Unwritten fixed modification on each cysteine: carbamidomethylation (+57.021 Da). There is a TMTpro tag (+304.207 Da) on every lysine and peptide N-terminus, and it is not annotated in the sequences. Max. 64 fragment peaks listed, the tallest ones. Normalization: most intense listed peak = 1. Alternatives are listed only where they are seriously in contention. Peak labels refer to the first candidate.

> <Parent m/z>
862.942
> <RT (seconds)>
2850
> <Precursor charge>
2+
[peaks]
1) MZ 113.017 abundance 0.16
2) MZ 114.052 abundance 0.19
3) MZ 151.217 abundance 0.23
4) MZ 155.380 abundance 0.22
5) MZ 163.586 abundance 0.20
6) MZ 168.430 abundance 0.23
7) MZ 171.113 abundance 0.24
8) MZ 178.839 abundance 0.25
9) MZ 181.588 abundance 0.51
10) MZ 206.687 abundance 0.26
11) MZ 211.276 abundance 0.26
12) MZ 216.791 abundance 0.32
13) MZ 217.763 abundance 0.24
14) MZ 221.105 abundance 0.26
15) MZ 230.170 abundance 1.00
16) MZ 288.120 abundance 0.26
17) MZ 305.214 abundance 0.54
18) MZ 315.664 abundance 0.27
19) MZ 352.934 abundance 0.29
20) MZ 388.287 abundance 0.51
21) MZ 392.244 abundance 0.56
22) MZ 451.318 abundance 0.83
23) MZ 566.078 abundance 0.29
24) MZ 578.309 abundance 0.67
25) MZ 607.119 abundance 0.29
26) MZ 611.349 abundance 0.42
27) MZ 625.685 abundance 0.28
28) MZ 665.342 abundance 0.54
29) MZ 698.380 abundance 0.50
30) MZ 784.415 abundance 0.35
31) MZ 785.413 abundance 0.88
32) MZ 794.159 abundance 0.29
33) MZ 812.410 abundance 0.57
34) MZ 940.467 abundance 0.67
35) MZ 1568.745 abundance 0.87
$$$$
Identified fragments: y4+ (785.41); y1+ (451.32); b6+ (940.47); b3+ (578.31); b5+ (812.41); b1+ (392.24); intact tag (305.21); b4+ (665.34); y3+ (698.38); y2+ (611.35); a5+ (784.42)
Top candidate: SGESFQSSCK - confident
Modified residues: only the fixed ones
From protein: CCN family member 2 (Ccn2, P29268)
Taxon: Mus musculus
Observed mass: 1723.869 Da
Stretches of unproven order: G2-E3

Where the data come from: Sample organism: Mus musculus. Peptides were produced with trypsin as the protease. Source instrument: Orbitrap Fusion Lumos.